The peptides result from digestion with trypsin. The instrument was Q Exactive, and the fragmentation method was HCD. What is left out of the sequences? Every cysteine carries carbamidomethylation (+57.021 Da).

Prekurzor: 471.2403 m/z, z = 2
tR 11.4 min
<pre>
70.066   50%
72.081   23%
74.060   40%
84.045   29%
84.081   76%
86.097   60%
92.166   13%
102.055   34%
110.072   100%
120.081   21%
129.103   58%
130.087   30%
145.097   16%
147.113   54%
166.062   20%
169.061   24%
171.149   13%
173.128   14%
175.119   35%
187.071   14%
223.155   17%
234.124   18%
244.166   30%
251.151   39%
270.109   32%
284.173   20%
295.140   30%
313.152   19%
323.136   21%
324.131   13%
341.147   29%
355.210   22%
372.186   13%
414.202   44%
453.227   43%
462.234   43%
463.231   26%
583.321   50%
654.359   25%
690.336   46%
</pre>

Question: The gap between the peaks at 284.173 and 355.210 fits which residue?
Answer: The gap amounts to 71.037; the matching residue is alanine (A) at residue mass 71.037.

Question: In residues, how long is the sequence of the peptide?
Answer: It has 9 residues.

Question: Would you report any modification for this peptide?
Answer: None.

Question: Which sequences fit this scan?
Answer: {"EGTALDAHK": "very strong"}

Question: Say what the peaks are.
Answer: imm(H) at 110.072 | imm(K-NH3) at 84.081 | imm(L/I) at 86.097 | y(1)-H2O at 129.103 | y(1) at 147.113 | y(5) at 583.321 | p-H2O++ at 462.234 | imm(T) at 74.060 | a(1) at 102.055 | b(3)-H2O at 270.109 | y(1)-NH3 at 130.087 | imm(E-H2O) at 84.045 | b(4)-H2O at 341.147 | y(6) at 654.359 | b(2)-H2O at 169.061 | y(3) at 355.210 | y(2) at 284.173 | b(2) at 187.071 | int. DAH at 324.131

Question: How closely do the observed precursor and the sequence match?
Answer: Against the calculated m/z of 471.2380, the error is +4.9 ppm.

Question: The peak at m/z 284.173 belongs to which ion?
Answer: You are looking at y(2) at m/z 284.173, which corresponds to the last 2 residues (HK), charge 1+.

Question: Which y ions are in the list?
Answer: y1, y2, y3, y5 and y6.